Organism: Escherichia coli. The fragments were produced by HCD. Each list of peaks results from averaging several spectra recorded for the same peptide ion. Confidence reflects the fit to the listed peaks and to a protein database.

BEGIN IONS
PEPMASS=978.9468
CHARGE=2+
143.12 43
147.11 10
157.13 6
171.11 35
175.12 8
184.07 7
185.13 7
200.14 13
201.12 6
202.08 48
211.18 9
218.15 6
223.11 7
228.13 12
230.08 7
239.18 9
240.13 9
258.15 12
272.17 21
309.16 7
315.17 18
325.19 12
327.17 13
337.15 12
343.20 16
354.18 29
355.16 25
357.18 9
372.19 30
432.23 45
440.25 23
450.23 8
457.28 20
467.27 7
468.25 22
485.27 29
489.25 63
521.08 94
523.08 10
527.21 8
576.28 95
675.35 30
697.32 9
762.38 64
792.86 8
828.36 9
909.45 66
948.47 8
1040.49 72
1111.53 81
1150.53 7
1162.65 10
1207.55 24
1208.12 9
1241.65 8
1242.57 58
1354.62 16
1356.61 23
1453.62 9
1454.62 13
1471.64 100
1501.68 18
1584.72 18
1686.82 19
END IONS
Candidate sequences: {"GISN[Deamidated]LN[Deamidated]NMAMFSVSGPGMK": 0.60, "GISNLN[Deamidated]N[Deamidated]MAMFSVSGPGMK": 0.35}
The peaks do not settle the modification site.
Protein: Bifunctional aspartokinase/homoserine dehydrogenase 1 (thrA, P00561)
Residues: 308-326
Taxon: Escherichia coli
Peak identities for the first candidate:
y1: 147.11
y4: 432.23
y5: 489.25
y6: 576.28
y7: 675.35
y8: 762.38
y9: 909.45
y10: 1040.49
y11: 1111.53
y12: 1242.57
y13: 1356.61
y14: 1471.64
y15: 1584.72
y15(2+): 792.86
b2: 171.11
b3: 258.15
y14-H2O: 1453.62
y14-NH3: 1454.62
b3-H2O: 240.13
b4-H2O: 355.16
b5-H2O: 468.25
b7-H2O: 697.32
b8-H2O: 828.36
a2: 143.12
int(IS): 201.12
int(N[Deamidated]N-CO): 202.08
int(N[Deamidated]N): 230.08